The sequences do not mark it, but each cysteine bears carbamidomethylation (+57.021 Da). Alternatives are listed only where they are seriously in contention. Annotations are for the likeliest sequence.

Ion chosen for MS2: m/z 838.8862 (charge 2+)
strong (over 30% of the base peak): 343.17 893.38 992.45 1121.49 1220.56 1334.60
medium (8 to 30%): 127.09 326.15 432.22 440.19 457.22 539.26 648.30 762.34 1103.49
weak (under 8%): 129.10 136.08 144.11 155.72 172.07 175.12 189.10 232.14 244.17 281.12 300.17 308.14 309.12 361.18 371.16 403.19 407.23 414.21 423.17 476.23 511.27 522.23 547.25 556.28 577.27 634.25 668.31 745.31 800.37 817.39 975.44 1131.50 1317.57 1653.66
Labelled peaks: 175.12 y_1+ +R, 232.14 y_2+ +G, 361.18 y_3+ +E, 432.22 y_4+ +A, 547.25 y_5+ +D, 648.30 y_6+ +T, 762.34 y_7+ +N, 893.38 y_8+ +M, 992.45 y_9+ +V, 1121.49 y_10+ +E, 1220.56 y_11+ +V, 1334.60 y_12+ +N, 172.07 b_2+ +NG, 343.17 b_3+ +K[Carbamyl], 457.22 b_4+ +N, 556.28 b_5+ +V, 414.21 y_4-H2O+, 745.31 y_7-NH3+, 975.44 y_9-NH3+, 1103.49 y_10-H2O+, 1317.57 y_12-NH3+, 326.15 b_3-NH3+, 440.19 b_4-NH3+, 539.26 b_5-NH3+, 668.31 b_6-NH3+
Shortlist:
#1 NGK[Carbamyl]NVEVMNTDAEGR, 90%
Modifications: carbamylation on K3 | Molecular formula: C65H109N23O27S | Monoisotopic mass: 1675.7584 Da | Mass error: -0.3 ppm | Cleavages seen: 13 of 14 | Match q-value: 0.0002 | Source protein: Peptidase B (pepB, A0A427KIS4) | Residues: 267-281 | Species: Enterobacter cloacae | Order taken from the database: N1-G2

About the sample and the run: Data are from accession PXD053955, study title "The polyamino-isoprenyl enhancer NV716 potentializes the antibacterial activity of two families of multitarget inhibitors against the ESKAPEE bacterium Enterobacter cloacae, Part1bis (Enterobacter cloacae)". Sampled organism(s): Enterobacter cloacae. Sample details: strain: ATCC 23355; material: cell lysate; extract: streptavidin enrichment of click-labelled proteins. The digestion used trypsin. The instrument in this experiment was Q Exactive Plus. Processing: isotope clusters collapsed and converted to charge 1; other peaks left as measured.